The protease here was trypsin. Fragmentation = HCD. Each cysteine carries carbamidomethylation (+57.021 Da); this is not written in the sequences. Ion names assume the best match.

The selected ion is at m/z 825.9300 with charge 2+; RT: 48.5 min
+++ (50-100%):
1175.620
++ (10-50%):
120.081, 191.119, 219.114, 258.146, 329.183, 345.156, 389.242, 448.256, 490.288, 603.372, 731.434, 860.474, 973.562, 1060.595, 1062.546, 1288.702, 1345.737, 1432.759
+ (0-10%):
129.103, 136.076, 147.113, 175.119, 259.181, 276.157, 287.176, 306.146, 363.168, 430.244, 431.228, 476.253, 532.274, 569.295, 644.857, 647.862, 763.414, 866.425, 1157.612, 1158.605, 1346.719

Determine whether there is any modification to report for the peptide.
Yes, it bears deamidation on N6.

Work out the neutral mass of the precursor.
The calculation (m/z − 1.00728) × 2 returns 1649.845 Da.

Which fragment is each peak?
y1 = 147.113 | y2 = 276.157 | y3 = 389.242 | y4 = 490.288 | y5 = 603.372 | y6 = 731.434 | y7 = 860.474 | y8 = 973.562 | y9 = 1060.595 | y10 = 1175.620 | y11 = 1288.702 | y11²⁺ = 644.857 | y12 = 1345.737 | y13 = 1432.759 | b2 = 219.114 | b3 = 306.146 | b4 = 363.168 | b5 = 476.253 | y1-H2O = 129.103 | y2-H2O = 258.146 | y10-H2O = 1157.612 | b4-H2O = 345.156 | a2 = 191.119 | a5 = 448.256 | Imm-F = 120.081 | y10-H2O M+1 = 1158.605

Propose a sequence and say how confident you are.
AFSGLN[Deamidated]SLEQLTLEK, probability 90%

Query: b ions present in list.
b2, b3, b4 and b5.

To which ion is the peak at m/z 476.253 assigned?
What appears at m/z 476.253 is b5, namely the first 5 residues (AFSGL), charge 1+.

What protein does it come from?
Leucine-rich repeat and immunoglobulin-like domain-containing nogo receptor-interacting protein 1 (LINGO1, Q96FE5), residues 186 to 200.